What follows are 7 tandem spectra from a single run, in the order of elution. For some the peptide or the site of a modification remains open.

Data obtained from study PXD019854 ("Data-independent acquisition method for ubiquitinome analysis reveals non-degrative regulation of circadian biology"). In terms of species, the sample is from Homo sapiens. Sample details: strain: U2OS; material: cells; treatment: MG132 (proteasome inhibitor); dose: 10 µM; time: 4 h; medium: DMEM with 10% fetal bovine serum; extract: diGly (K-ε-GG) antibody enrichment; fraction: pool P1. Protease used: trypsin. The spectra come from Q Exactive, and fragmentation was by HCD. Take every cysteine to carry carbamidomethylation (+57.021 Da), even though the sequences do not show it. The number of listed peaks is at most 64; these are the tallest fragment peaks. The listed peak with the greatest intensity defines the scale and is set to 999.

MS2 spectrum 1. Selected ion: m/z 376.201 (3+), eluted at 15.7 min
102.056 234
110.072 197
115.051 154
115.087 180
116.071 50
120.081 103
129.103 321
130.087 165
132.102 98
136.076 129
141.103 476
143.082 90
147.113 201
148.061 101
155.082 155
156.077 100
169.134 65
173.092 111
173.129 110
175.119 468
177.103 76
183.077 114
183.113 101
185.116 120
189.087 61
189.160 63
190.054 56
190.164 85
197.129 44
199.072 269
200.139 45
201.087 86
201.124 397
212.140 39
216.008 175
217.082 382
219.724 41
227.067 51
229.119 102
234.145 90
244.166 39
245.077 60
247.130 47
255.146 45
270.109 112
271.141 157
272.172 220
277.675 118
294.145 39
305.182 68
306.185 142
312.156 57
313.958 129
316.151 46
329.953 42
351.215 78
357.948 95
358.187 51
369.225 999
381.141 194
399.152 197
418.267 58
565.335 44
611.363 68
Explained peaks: 369.225 (y3), 175.119 (y1), 102.056 (a1), 272.172 (y2), 399.152 (b4-H2O), 306.185 (y4++), 185.116 (y3++), 183.077 (b2-H2O), 270.109 (b3-H2O), 173.092 (a2), 201.087 (b2), 351.215 (y3-H2O), 611.363 (y4), 316.151 (int SEV), 255.146 (y2-NH3)
Candidates:
- EASEVK(+114.04)PPR | 90%
Bonds covered: 5 of 8 | Protein match: Lysine-specific histone demethylase 1A (KDM1A, O60341) | Protein's organism: Homo sapiens | Precursor neutral mass: 1125.581 Da

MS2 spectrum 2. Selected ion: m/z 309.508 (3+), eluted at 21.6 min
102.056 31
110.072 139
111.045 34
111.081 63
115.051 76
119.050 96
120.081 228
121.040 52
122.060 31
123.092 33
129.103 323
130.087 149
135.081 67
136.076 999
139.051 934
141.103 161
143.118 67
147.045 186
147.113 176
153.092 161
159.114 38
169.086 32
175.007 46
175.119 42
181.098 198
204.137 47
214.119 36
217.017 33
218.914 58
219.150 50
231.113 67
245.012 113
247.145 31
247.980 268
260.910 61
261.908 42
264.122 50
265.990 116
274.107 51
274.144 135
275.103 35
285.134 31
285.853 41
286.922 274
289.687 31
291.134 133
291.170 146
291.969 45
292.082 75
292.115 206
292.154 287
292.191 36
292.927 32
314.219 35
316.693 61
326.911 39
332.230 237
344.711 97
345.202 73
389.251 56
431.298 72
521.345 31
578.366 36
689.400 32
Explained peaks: none
Candidates: unknown
Precursor neutral mass: 925.502 Da

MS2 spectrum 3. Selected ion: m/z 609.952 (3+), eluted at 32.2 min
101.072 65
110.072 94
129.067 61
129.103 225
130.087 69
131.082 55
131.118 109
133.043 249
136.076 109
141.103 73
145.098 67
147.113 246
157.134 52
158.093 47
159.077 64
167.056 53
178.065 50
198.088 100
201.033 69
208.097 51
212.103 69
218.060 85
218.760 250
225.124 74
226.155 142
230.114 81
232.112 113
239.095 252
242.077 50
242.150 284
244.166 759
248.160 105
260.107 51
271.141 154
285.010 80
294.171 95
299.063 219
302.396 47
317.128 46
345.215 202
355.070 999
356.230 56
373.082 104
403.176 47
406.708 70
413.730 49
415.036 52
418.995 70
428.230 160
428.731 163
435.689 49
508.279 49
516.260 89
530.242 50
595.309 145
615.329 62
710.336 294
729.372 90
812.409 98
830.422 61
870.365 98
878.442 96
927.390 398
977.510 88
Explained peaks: none
Candidates: not identified
Precursor neutral mass: 1826.834 Da

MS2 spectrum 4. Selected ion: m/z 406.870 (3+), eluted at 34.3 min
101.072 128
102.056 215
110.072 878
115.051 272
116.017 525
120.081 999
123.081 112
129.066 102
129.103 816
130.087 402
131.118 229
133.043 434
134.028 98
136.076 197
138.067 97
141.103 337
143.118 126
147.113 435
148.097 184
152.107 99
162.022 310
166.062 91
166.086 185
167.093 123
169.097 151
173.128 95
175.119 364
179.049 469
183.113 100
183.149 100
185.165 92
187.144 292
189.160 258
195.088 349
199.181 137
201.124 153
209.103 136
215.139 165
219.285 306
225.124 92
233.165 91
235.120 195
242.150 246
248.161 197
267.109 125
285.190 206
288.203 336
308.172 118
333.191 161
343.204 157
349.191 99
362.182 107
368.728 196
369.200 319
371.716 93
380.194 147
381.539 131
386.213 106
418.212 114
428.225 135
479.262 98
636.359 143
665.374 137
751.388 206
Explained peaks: none
Candidates: unknown
Precursor neutral mass: 1217.588 Da

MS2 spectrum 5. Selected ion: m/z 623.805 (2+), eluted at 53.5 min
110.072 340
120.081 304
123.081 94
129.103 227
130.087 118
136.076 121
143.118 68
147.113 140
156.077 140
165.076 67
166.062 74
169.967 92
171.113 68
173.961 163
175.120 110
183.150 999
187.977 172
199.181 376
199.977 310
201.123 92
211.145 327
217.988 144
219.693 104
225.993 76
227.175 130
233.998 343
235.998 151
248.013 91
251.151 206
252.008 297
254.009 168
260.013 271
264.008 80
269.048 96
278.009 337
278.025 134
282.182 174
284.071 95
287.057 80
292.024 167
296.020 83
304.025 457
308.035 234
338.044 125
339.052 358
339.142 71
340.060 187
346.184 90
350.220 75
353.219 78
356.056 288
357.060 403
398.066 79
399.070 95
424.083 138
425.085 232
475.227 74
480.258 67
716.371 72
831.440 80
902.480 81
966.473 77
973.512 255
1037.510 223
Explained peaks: none
Candidates: no confident match
Precursor neutral mass: 1245.595 Da

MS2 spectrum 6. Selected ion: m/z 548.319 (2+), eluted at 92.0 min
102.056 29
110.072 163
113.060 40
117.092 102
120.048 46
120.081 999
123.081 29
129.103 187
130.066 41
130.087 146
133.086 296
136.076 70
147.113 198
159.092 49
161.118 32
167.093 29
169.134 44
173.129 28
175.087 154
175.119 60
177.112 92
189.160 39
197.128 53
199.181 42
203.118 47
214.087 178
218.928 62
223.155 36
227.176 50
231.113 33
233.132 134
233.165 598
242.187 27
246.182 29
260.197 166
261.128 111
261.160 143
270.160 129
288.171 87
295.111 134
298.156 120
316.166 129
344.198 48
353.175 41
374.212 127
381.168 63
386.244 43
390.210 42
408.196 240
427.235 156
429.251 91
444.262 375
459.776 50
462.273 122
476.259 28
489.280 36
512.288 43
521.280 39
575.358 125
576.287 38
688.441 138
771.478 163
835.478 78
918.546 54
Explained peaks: none
Candidates: no confident match
Precursor neutral mass: 1094.623 Da

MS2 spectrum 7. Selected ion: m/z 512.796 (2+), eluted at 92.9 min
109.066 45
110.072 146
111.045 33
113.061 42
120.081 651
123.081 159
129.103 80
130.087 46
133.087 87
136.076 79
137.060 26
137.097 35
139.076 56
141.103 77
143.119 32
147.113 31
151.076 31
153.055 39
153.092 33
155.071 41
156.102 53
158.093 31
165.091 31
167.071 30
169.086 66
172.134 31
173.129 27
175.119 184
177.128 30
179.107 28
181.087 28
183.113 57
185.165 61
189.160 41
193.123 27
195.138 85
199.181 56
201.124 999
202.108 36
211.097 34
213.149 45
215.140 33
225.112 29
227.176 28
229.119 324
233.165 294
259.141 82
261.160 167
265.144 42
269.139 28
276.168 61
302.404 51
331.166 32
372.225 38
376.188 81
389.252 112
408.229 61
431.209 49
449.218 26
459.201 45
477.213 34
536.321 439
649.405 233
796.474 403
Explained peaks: 201.124 (a2), 120.081 (immonium F), 536.321 (y4), 796.474 (y6), 229.119 (b2), 233.165 (int IF-CO), 649.405 (y5), 175.119 (y1), 261.160 (int IF), 389.252 (y3), 259.141 (y2-NH3), 376.188 (b3), 276.168 (y2), 408.229 (int FLF), 372.225 (y3-NH3), 215.140 (int IT), 158.093 (y1-NH3)
Candidates:
- DIFLFITR | 90%
Bonds covered: 6 of 7 | Protein match: Sister chromatid cohesion protein PDS5 homolog A (PDS5A, Q29RF7) | Protein's organism: Homo sapiens | Precursor neutral mass: 1023.577 Da